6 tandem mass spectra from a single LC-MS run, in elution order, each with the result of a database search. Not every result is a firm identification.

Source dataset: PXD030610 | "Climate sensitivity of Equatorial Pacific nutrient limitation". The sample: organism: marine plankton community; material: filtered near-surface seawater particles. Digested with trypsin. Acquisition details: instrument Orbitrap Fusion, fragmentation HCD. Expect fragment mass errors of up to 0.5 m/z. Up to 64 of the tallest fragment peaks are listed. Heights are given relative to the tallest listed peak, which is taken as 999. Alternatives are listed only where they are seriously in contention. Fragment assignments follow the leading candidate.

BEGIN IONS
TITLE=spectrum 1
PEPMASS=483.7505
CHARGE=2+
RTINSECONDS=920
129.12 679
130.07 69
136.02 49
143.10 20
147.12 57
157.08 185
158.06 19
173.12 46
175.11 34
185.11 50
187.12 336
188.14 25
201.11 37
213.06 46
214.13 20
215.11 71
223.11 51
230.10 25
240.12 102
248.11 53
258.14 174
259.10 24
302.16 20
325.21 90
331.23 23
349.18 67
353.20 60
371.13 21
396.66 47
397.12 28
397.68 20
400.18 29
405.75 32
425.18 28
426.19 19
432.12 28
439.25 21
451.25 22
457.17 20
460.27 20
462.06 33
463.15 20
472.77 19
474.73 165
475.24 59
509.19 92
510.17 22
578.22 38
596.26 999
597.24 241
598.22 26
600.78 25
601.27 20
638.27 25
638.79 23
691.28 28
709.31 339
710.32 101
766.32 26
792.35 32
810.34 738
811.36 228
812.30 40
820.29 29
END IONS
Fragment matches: 147.12: y1 +K; 248.11: y2 +T; 349.18: y3 +T; 509.19: y4 +C(cam); 596.26: y5 +S; 709.31: y6 +I; 810.34: y7 +T; 157.08: b2 +GV; 258.14: b3 +T; 371.13: b4 +I; 820.29: b8; 331.23: y3-H2O; 578.22: y5-H2O; 240.12: b3-H2O; 353.20: b4-H2O; 129.12: a2; 474.73: precursor-H2O^2+; 510.17: y4 isotope; 597.24: y5 isotope; 710.32: y6 isotope; 811.36: y7 isotope
Possible sequences:
#1 GVTISC(cam)TTK	secure, 98%
Modifications: carbamidomethylation on C6 | Error: +1.3 ppm | Share of listed intensity explained: 72% | Backbone bonds with an ion: 7 of 8 | Neutral mass: 965.486 Da

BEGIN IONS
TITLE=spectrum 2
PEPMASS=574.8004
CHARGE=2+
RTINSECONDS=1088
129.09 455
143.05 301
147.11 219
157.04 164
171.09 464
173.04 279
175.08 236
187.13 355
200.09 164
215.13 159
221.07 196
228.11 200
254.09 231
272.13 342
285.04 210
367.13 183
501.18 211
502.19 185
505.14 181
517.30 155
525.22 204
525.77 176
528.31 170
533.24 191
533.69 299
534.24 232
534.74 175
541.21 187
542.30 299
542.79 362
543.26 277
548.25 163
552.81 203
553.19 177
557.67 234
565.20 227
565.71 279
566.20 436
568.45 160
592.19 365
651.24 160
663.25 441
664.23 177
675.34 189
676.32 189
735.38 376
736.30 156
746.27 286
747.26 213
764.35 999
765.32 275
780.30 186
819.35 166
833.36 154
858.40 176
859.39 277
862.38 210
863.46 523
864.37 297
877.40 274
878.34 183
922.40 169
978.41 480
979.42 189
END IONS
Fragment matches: nothing assigned
Possible sequences: none found
Neutral mass: 1147.586 Da

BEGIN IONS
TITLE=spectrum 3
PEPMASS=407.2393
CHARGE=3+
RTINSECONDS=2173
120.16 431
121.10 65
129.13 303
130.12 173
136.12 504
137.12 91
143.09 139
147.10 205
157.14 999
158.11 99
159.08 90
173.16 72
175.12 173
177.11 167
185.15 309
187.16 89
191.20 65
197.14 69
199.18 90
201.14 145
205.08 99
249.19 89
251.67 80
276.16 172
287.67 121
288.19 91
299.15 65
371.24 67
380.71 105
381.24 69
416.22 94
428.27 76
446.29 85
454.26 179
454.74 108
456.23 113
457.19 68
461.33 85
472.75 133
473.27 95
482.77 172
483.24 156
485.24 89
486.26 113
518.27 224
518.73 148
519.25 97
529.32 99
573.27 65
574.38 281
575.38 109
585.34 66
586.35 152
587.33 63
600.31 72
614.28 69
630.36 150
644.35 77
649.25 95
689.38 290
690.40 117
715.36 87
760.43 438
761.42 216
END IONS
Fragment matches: 175.12: y1 +R; 276.16: y2 +T; 518.27: y4 +EI; 760.43: y6 +IE; 380.71: y6^2+; 454.26: y7^2+ +F; 185.15: b2 +AL; 573.27: b5 +KFI; 287.67: b5^2+; 416.22: b7^2+ +EE; 472.75: b8^2+ +I; 371.24: y3-H2O; 630.36: y5-NH3; 157.14: a2 or y1-H2O; 120.16: immonium F; 761.42: y6 isotope
Possible sequences:
#1 ALKFIEEITR	probable, 90%
Modifications: none | Error: -0.9 ppm | Share of listed intensity explained: 40% | Backbone bonds with an ion: 8 of 9 | Neutral mass: 1218.696 Da

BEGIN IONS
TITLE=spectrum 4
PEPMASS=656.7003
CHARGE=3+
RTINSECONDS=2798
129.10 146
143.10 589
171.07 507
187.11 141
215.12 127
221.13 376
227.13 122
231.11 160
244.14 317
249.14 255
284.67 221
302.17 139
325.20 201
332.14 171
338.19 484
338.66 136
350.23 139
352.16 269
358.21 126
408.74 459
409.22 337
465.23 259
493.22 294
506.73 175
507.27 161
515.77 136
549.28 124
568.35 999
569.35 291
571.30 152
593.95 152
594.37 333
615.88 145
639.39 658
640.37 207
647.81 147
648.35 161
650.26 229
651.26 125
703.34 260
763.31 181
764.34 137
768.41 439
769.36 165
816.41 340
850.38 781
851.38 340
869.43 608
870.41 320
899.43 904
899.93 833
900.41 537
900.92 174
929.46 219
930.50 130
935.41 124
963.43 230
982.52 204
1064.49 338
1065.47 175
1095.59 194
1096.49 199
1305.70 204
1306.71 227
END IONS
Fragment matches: 244.14: y2 +PK; 358.21: y3 +N; 568.35: y5 +PL; 284.67: y5^2+; 639.39: y6 +A; 768.41: y7 +E; 869.43: y8 +T; 982.52: y9 +L; 1095.59: y10 +L; 1305.70: y12 +PI; 899.43: y16^2+; 935.41: y17^2+ +A; 171.07: b2 +VA; 332.14: b6^2+; 129.10: y1-H2O; 227.13: y2-NH3; 143.10: a2; 569.35: y5 isotope; 640.37: y6 isotope; 769.36: y7 isotope; 870.41: y8 isotope
Possible sequences:
#1 VAPEEHPILLTEAPLNPK	secure, 99%
Modifications: none | Error: +3.2 ppm | Share of listed intensity explained: 41% | Backbone bonds with an ion: 11 of 17 | Neutral mass: 1967.079 Da

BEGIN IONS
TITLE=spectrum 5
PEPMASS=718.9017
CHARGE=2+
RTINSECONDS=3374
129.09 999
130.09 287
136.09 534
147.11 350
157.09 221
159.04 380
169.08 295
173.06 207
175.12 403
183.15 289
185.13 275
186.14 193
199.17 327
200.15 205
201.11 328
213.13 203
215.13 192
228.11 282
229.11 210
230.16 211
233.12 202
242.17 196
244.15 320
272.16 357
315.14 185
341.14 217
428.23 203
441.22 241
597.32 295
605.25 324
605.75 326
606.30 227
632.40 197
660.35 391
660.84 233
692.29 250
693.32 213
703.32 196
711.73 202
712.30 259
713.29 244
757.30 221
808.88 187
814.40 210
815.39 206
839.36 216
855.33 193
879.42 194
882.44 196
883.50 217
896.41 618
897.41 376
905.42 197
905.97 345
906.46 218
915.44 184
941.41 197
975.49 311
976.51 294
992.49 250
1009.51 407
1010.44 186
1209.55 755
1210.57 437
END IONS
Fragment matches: 175.12: y1 +R; 272.16: y2 +P; 692.29: y6; 839.36: y7 +F; 896.41: y8 +G; 1009.51: y9 +L; 1209.55: y11 +SL; 605.75: y11^2+; 228.11: b2 +KV; 315.14: b3 +S; 428.23: b4 +L; 157.09: y1-H2O; 879.42: y8-NH3; 992.49: y9-NH3; 897.41: y8 isotope; 1010.44: y9 isotope; 1210.57: y11 isotope
Possible sequences:
#1 KVSLLGFGSFEPR	uncertain, 50%
#2 KVSILGFGSFEPR	uncertain, 50%
Mass alone cannot separate the I and L versions.
Neutral mass: 1435.789 Da

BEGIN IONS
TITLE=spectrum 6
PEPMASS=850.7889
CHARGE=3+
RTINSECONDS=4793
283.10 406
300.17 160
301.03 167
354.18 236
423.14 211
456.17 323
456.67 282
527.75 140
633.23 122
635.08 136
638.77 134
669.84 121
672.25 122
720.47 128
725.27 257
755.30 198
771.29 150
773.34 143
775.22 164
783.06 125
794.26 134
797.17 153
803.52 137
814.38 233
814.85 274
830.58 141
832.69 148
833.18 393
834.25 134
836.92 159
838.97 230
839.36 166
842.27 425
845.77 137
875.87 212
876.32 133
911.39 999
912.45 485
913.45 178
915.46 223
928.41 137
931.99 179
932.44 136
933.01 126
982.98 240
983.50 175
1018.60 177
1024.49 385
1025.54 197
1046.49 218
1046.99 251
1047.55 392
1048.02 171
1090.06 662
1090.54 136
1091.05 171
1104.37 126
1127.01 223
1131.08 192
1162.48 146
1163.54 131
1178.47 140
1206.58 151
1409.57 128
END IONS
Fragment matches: nothing assigned
Possible sequences: unknown
Neutral mass: 2549.345 Da